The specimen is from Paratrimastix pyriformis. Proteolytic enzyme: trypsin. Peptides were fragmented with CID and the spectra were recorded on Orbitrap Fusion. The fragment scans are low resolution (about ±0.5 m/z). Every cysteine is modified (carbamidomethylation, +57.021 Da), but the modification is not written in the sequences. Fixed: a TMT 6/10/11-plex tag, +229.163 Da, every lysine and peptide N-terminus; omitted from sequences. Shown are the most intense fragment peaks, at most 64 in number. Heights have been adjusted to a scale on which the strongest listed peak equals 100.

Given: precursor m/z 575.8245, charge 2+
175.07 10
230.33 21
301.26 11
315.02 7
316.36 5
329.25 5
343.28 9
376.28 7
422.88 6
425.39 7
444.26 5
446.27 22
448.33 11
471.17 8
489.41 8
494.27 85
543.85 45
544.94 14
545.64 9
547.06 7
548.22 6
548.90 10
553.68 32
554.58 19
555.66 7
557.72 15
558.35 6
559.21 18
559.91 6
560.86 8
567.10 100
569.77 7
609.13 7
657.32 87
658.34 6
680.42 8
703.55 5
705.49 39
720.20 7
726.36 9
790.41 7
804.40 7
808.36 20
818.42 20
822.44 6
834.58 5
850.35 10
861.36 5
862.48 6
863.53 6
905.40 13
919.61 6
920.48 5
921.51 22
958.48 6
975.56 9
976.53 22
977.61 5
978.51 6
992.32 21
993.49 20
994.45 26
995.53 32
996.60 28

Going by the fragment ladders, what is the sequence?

A precursor at m/z 575.8245 with charge 2+ means a neutral mass of 1149.634 Da.

y series read C-terminus first; origin at water plus a proton (19.018):
y1 175.07: +156.05 = R
y ion 494.27: +319.20 = maybe R + Y; order not shown
y ion 680.42: +186.15 = maybe W, or A + D, or E + G, or S + V; order not shown
y ion 808.36: +127.94 = Q
From the final y ion to the whole peptide (MH+): 342.28 = L/I with the terminal +229.16

b series from the N-terminal end, starting value H+ (1.007):
b1 343.28: +342.27 = L/I with the terminal +229.16
b2 471.17: +127.89 = Q
b ion 657.32: +186.15 = maybe W, or A + D, or E + G, or S + V; order not shown
b ion 804.40: +147.08 = F
b ion 905.40: +101.00 = T
b ion 976.53: +71.13 = A
Last b -> MH+ - H2O (whole peptide): 156.10 = R

Result: LQ[186.15 Da]FTAR, incomplete where a mass is shown. Leu and Ile weigh the same, so both are written L.

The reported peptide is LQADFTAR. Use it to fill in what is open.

- AD: calculated 186.064, observed 186.15
The whole peptide comes to 1149.635 Da, against 1149.634 measured.

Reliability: secure
Identified fragments:
175.07	y1
329.25	y3-H2O
343.28	b1
471.17	b2
494.27	y4
567.10	p-H2O²⁺
657.32	b4
658.34	b4 M+1
680.42	y6
790.41	y7-H2O
804.40	b5
808.36	y7
905.40	b6
958.48	b7-H2O
976.53	b7
977.61	b7 M+1